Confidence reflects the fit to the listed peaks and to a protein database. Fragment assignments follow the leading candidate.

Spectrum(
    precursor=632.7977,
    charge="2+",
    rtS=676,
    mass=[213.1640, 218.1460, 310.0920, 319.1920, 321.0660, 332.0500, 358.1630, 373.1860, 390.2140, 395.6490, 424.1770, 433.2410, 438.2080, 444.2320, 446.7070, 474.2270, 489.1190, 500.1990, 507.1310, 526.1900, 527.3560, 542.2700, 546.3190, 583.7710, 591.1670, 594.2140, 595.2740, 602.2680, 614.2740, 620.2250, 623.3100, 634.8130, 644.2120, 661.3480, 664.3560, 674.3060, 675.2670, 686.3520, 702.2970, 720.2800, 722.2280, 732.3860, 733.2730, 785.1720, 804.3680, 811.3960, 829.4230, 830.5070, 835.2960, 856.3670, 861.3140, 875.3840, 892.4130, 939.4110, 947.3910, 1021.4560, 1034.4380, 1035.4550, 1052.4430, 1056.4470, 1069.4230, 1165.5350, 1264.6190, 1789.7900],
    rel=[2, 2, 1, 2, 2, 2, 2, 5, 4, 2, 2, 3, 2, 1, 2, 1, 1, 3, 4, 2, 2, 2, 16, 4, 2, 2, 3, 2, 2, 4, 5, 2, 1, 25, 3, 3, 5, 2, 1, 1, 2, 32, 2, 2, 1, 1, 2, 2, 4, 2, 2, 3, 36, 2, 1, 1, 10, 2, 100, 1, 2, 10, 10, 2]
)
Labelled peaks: 1052.4430: y9; 892.4130: y8; 732.3860: y7; 661.3480: y6; 546.3190: y5; 1165.5350: y10; 1034.4380: y9-H2O; 373.1860: b3; 507.1310: internal C(+57.02)C(+57.02)AD; 875.3840: y8-NH3; 433.2410: y4; 218.1460: y2; 438.2080: y8-NH3^2; 446.7070: y8^2; 319.1920: y3; 213.1640: b2; 321.0660: internal C(+57.02)C(+57.02)
Best hit: VIC(+57.02)C(+57.02)ADINTAK
Match confidence: 0.99
Alternative assignments: none
Modifications: carbamidomethylation on C3 and carbamidomethylation on C4
Intensity explained: 71%
Bond coverage: 9 of 10
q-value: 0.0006
Measured neutral mass: 1263.581 Da
Termini: one end was not made by the enzyme

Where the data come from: Enzymatic digestion was performed using trypsin. Spectrometer: timsTOF Pro.